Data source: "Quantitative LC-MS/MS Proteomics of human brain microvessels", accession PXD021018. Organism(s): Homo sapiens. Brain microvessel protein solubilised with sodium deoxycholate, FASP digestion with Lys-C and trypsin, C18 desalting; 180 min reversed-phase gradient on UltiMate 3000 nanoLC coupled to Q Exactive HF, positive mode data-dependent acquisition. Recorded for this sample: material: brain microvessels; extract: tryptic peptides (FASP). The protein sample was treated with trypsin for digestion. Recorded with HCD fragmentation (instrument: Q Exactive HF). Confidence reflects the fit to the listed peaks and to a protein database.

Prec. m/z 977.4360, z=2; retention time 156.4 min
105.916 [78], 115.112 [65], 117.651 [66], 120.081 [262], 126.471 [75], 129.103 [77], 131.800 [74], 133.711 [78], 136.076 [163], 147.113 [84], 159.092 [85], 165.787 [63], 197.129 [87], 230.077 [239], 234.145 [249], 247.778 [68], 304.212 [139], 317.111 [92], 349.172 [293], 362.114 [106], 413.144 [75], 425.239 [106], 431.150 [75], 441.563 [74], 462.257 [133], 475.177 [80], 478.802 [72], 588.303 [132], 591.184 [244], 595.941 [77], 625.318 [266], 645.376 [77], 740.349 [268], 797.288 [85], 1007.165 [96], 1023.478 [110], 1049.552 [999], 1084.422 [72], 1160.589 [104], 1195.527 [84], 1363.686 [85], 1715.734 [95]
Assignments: 147.113 y1, 234.145 y2, 349.172 y3, 462.257 y4, 625.318 y5, 740.349 y6, 1049.552 y9, 1363.686 y11, 230.077 b2, 317.111 b3, 431.150 b4, 591.184 b5, 129.103 y1-H2O, 1160.589 y10-NH3, 413.144 b4-H2O, 1084.422 b9-NH3, 197.129 int PV, 362.114 int SNC(cam), 425.239 int PVID, 475.177 int C(cam)WQ, 588.303 int PVIDY, 136.076 immonium Y, 159.092 immonium W
Candidates:
#1 DNSNC(cam)WQPVIDYIDSK, probability 0.99
Modifications: carbamidomethylation on C5
Formula: C84H124N22O30S
Monoisotopic mass: 1952.8574 Da
Precursor error: +0.0 ppm
Matched intensity: 70%
Cleavages seen: 11 of 15
From protein: Septin-7 (SEPTIN7, Q16181)
Position in protein: 122-137
Specificity: one end was not made by the enzyme
Order not fixed by the main ion series: D1-N2, W6-Q7, P8-I10